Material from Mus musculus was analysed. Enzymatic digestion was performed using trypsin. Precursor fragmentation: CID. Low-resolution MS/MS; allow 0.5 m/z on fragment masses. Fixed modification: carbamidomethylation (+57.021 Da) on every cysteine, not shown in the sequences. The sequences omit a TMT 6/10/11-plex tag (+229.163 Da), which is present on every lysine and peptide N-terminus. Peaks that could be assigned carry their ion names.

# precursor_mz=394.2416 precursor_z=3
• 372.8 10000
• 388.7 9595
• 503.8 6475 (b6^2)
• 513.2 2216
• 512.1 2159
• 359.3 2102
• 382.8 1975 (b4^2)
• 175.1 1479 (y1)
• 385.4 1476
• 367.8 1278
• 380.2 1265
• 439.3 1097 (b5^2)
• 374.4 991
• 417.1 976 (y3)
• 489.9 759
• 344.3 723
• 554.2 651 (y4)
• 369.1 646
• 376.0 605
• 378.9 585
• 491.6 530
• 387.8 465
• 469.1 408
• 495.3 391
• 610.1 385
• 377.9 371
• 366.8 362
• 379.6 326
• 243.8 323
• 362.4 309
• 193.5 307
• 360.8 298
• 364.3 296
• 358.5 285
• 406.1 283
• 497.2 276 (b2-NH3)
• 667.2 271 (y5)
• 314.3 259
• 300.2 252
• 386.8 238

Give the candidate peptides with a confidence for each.
RQLHLER
Estimated probability: 0.85
Runners-up: RLQHLER 0.15